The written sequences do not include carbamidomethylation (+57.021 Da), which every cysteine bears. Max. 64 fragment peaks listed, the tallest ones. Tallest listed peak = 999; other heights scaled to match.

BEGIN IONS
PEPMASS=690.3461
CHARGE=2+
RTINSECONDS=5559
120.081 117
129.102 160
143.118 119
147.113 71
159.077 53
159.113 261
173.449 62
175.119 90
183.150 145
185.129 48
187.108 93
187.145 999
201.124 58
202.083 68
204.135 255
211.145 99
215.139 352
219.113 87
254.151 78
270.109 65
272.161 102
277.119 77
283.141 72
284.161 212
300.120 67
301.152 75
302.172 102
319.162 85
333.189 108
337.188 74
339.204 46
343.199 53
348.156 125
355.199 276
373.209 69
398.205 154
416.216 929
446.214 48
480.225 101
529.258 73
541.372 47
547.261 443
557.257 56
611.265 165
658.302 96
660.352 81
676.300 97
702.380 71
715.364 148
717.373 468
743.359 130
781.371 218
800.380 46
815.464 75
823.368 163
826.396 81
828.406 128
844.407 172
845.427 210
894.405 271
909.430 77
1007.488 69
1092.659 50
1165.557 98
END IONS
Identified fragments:
y1: 147.113
y2: 204.135
y3: 319.162
y4: 416.216
y5: 547.261
y6: 676.300
y7: 823.368
y8: 894.405
y9: 1007.488
y11: 1165.557
b2: 215.139
b3: 302.172
b4: 373.209
y1-H2O: 129.102
y2-NH3: 187.108
y3-H2O: 301.152
y4-H2O: 398.205
b3-H2O: 284.161
b4-H2O: 355.199
a2: 187.145
internal SA: 159.077
internal AI: 185.129
internal LS: 201.124
internal AF: 219.113
internal LSA-H2O: 254.151
internal PDG: 270.109
internal LSA: 272.161
internal FE: 277.119
internal SAIA: 343.199
internal AFE: 348.156
Imm-F: 120.081
Sequence: TLSAIAFEMPDGK
Chance of being right: 99%
Calculated monoisotopic mass: 1378.6803 Da
Precursor mass error: -1.9 ppm
Cleavages seen: 11 of 12
Protein match: UPF0371 protein FN1121 (FN1121, Q8REI1)
Neutral mass: 1378.678 Da
Residues whose order the peaks leave open: T1-L2

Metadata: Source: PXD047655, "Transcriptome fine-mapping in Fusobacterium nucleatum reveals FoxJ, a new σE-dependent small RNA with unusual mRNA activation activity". The sample was taken from Fusobacterium nucleatum subsp. nucleatum ATCC 23726. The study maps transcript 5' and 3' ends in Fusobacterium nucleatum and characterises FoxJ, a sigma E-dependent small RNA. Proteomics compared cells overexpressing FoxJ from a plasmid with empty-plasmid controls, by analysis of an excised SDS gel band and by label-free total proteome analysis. Conditions of this sample: strain: ATCC 23726; material: cells; genome: NZ_CP028109.1. The proteins were cleaved with trypsin. Fragmentation: HCD; instrument: Orbitrap Fusion.